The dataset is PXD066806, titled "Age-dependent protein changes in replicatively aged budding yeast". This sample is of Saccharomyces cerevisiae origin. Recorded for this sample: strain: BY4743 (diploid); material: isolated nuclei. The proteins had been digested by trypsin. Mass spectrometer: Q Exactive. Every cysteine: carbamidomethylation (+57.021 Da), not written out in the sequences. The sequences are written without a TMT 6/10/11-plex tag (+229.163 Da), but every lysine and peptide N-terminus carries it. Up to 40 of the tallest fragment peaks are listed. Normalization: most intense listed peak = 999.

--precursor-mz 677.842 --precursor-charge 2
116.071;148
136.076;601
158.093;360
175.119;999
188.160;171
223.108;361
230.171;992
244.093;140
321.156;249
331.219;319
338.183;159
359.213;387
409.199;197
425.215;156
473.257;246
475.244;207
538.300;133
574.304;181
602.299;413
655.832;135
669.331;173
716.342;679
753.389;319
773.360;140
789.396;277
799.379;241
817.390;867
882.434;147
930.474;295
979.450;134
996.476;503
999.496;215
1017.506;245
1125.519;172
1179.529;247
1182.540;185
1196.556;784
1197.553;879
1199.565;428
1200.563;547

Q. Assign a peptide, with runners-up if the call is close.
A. ENENTLSYR
Assignment confidence: very strong
Runners-up: none

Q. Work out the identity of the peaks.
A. 175.119 [y1], 230.171 [cleaved tag], 817.390 [b5], 716.342 [b4], 136.076 [immonium Y], 996.476 [y8], 602.299 [b3], 359.213 [b1], 158.093 [y1-NH3], 331.219 [a1], 753.389 [y6], 930.474 [b6], 789.396 [a5], 321.156 [y2-NH3], 473.257 [b2], 1017.506 [b7], 799.379 [b5-H2O], 999.496 [b7-H2O], 574.304 [a3], 669.331 [precursor-NH3^2], 338.183 [y2], 425.215 [y3], 882.434 [y7], 244.093 [int(NE)], 979.450 [y8-NH3], 538.300 [y4]

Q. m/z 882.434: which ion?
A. That's y7 at m/z 882.434, in other words the last 7 residues (ENTLSYR), charge 1+.

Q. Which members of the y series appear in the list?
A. y1, y2, y3, y4, y6, y7 and y8.

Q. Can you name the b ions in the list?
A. b1, b2, b3, b4, b5, b6 and b7.

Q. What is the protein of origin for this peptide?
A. Altered inheritance of mitochondria protein 9, mitochondrial (AIM9, P40053), residues 175 to 183.